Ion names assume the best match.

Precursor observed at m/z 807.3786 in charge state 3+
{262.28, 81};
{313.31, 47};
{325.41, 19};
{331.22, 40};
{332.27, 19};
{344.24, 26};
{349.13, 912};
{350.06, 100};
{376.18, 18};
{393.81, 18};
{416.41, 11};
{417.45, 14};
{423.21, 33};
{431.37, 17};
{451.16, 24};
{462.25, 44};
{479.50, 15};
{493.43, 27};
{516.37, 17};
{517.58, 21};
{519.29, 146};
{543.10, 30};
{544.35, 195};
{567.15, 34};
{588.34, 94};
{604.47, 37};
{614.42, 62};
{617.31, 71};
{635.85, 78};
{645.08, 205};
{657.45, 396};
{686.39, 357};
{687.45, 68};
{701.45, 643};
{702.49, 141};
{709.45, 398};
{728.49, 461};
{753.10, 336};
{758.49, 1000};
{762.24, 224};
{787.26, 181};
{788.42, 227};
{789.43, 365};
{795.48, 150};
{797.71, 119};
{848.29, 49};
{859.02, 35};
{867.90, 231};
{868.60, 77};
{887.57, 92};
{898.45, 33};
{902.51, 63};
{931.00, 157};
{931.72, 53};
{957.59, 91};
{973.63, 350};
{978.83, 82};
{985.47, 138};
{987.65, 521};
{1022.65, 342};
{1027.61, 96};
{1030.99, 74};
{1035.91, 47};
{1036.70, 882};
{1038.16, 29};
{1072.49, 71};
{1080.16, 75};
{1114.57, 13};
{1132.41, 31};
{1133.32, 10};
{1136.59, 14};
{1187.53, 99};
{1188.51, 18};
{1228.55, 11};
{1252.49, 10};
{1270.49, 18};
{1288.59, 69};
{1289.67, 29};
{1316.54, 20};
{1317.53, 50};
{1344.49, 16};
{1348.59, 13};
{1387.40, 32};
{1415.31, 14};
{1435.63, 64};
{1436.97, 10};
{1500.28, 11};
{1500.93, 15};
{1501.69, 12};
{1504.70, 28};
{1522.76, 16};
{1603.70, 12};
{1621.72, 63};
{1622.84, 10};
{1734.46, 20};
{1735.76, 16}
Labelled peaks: 262.28 y(2), 349.13 y(3), 462.25 y(4), 519.29 y(5), 686.39 y(6), 898.45 y(8), 985.47 y(9), 493.43 y(9) 2+, 1132.41 y(10), 617.31 y(11) 2+, 1348.59 y(12), 344.24 b(1), 544.35 b(3), 657.45 b(4), 728.49 b(5), 957.59 b(8), 1072.49 b(9), 1187.53 b(10), 1288.59 b(11), 645.08 b(11) 2+, 1435.63 b(12), 1522.76 b(13), 762.24 b(13) 2+, 1621.72 b(14), 867.90 b(15) 2+, 1036.70 b(18) 2+, 1080.16 b(19) 2+, 331.22 y(3)-H2O, 588.34 y(6)-H3PO4, 701.45 y(7)-H3PO4, 887.57 y(9)-H3PO4, 635.85 b(11)-H2O 2+, 709.45 b(12)-H2O 2+, 1504.70 b(13)-H2O, 753.10 b(13)-H2O 2+, 859.02 b(15)-H2O 2+, 902.51 b(16)-H3PO4 2+, 931.00 b(17)-H3PO4 2+, 987.65 b(18)-H3PO4 2+, 1027.61 b(18)-H2O 2+, 1030.99 b(19)-H3PO4 2+, 350.06 y(3) isotope, 687.45 y(6) isotope, 702.49 y(7)-H3PO4 isotope, 1133.32 y(10) isotope, 1188.51 b(10) isotope, 1289.67 b(11) isotope, 1622.84 b(14) isotope
Suggested sequence: [TMT6plex]-NSLLAGGDDDTM[Oxidation]SVIS[Phospho]GISSR
Certainty: 99%
Competing matches: none
Mods: a TMT 6/10/11-plex tag on the N-terminus, oxidation on M12 and phosphorylation on S16 | Molecular formula: C92[13C]4H164N26[15N]O41PS | Calculated mass: 2419.1141 Da | Intensity explained: 68% | Source protein: Cohesin subunit SA-2 (STAG2, Q8N3U4) | Location: 1046-1066 | Order not fixed by the main ion series: S2-L3, G6-D8, S20-R21

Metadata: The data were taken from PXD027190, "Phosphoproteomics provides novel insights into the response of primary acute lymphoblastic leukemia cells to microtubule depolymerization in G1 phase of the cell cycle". The sample analysed here came from Homo sapiens. RIPA lysis, FASP trypsin/LysC digestion, TMT10-plex labelling, TiO2 and Fe-NTA phosphopeptide enrichment, basic pH RP fractionation into 18 super-fractions, nanoLC C18, Orbitrap Fusion Lumos SPS-MS3. Sample conditions: strain: ALL-5 primary acute lymphoblastic leukemia cells; material: cells (G1 phase, elutriated); health: acute lymphoblastic leukemia; medium: Iscove's Modified Dulbecco's Medium with supplements; extract: phosphopeptide enriched (TiO2 and Fe-NTA). Proteins were proteolysed with trypsin. MS instrument: Orbitrap Fusion Lumos. MS2 resolution: low (0.5 m/z tolerance).